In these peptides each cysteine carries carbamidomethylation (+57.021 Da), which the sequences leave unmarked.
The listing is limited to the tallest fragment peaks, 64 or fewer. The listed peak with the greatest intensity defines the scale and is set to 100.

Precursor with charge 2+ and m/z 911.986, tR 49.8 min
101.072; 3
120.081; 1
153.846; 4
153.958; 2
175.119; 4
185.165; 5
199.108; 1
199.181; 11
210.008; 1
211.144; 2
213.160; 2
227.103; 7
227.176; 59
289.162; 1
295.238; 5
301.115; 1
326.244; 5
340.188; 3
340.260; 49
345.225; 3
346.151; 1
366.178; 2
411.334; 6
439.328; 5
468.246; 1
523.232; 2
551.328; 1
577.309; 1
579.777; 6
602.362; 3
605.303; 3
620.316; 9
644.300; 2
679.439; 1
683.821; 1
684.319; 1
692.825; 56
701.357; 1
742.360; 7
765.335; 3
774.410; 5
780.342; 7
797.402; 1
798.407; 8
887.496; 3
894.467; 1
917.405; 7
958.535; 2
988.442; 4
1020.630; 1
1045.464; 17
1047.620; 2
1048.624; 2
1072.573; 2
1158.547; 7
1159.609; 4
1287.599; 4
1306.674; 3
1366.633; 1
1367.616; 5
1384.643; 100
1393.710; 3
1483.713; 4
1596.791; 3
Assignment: ILLVPEIGAHCPAYNR
Conf.: 99%
Mods: only the fixed ones | Elemental formula: C82H131N23O22S | Monoisotopic mass: 1821.9560 Da | Matched intensity: 84% | Protein match: Hemicentin-1-like (LOC116297261, A0A6P8I0R0) | Order not fixed by the main ion series: P12-Y14
Annotation:
- y1, 175.119
- y2, 289.162
- y5, 620.316
- y6, 780.342
- y7, 917.405
- y8, 988.442
- y9, 1045.464
- y9++, 523.232
- y10, 1158.547
- y10++, 579.777
- y11, 1287.599
- y11++, 644.300
- y12, 1384.643
- y12++, 692.825
- y13, 1483.713
- y13++, 742.360
- y14, 1596.791
- b2, 227.176
- b3, 340.260
- b4, 439.328
- y12-H2O, 1366.633
- y12-NH3, 1367.616
- y12-H2O++, 683.821
- a2, 199.181
- a4, 411.334
- int(LV-CO), 185.165
- int(PE-CO), 199.108
- int(LV), 213.160
- int(PE), 227.103
- int(LLV), 326.244
- int(PEI), 340.188
- int(PEIGA), 468.246
- int(PEIGAH), 605.303
- y12-H2O++ 13C, 684.319

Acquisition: Source organism: Actinia fragacea. Experimental condition: extract: SDT buffer protein extract, trypsin digest. Digest: trypsin. Instrument used: Q Exactive HF. Fragmentation used: HCD.